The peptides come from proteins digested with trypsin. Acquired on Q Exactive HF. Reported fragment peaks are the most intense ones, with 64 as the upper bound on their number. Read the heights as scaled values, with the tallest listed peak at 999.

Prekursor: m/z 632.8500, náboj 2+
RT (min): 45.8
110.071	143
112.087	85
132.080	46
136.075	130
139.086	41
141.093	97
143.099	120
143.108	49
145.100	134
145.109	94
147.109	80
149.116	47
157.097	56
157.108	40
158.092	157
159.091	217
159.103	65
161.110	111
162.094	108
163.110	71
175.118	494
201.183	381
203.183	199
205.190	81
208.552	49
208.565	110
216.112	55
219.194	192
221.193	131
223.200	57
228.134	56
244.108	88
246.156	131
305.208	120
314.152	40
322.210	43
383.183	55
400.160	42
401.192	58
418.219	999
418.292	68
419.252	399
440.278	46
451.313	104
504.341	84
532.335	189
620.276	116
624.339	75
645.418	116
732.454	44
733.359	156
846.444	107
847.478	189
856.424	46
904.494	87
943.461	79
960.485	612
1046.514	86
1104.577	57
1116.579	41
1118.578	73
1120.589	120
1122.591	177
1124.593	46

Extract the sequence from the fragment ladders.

The precursor sits at m/z 632.8500 with charge 2+, so the neutral mass is 1263.685 Da.

With water plus a proton (19.018) as the starting point, the y ladder from the C-terminus reads:
y1 175.118: +156.100 = R
y3 418.219: +243.101 = tentatively D + Q, or E + N, or G + W, order unknown
y5 620.276: +202.057 = tentatively D + S, order unknown
y6 733.359: +113.083 = L/I
y7 846.444: +113.085 = L/I
Subtracting the last y ion from MH+: 418.25 = N with the terminal +304.21

Series: b; read from: N-terminus; start: a proton (1.007):
b1 419.252: +418.245 = N with the terminal +304.21
b2 532.335: +113.083 = L/I
b3 645.418: +113.083 = L/I
b4 732.454: +87.036 = S
b5 847.478: +115.024 = D
b6 904.494: +57.016 = G
(MH+ - H2O) less the final b ion: 342.19 = tentatively R + W, order unknown

b 904.494 plus y 175.118 differs from the neutral mass plus two protons by 186.09 = W

The matched peptide reads [+304.2054]-NLLSDGWR and has a calculated mass of 1263.688 Da. The steps do not tell L from I, so the letters chosen there are not shown by the ladders.

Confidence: almost certain, 99%
Annotation:
175.118 → y(1) +R
418.219 → y(3) +GW
620.276 → y(5) +SD
733.359 → y(6) +L
846.444 → y(7) +L
419.252 → b(1) +[+304.2054]-N
532.335 → b(2) +L
645.418 → b(3) +L
732.454 → b(4) +S
847.478 → b(5) +D
904.494 → b(6) +G
157.108 → y(1)-H2O
158.092 → y(1)-NH3
401.192 → y(3)-NH3
504.341 → a(2)
624.339 → precursor-NH3++
216.112 → GW-CO internal
244.108 → GW internal
112.087 → immonium R-NH3
159.091 → immonium W
305.208 → whole tag